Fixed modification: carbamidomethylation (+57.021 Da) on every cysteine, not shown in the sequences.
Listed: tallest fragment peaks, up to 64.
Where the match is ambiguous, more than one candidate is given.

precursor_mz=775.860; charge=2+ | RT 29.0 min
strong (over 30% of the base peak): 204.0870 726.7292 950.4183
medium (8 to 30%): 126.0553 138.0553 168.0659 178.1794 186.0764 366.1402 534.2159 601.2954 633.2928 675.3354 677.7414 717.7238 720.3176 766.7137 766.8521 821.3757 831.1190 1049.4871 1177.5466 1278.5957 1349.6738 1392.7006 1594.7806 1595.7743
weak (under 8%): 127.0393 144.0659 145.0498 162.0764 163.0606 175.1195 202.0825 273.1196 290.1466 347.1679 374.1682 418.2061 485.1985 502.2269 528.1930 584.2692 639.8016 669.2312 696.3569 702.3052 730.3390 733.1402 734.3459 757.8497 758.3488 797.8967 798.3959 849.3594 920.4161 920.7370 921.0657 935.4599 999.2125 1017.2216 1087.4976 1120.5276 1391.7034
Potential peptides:
  SNATGAVESTSQAGDR: 0.99
Elemental formula: C59H99N21O28 | Monoisotopic mass: 1549.6968 Da | Cleavages seen: 13 of 15 | Protein: Protein kinase C and casein kinase substrate in neurons protein 1 (Pacsin1, Q61644)
Peak identities:
175.12 y_1
290.15 y_2
347.17 y_3
418.21 y_4
633.29 y_6
734.35 y_7
821.38 y_8
950.42 y_9
1049.49 y_10
1120.53 y_11
1177.55 y_12
1278.60 y_13
639.80 y_13++
202.08 b_2
273.12 b_3
374.17 b_4
502.23 b_6
601.30 b_7
730.34 b_8
485.20 b_6-NH3
584.27 b_7-NH3
766.85 p-H2O++

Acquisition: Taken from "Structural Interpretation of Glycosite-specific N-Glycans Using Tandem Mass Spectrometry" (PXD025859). Sample conditions: organism: Mus musculus; material: brain; treatment: sialidase. The peptides result from digestion with trypsin. For these measurements the instrument was Orbitrap Fusion Lumos and fragmentation was done by HCD.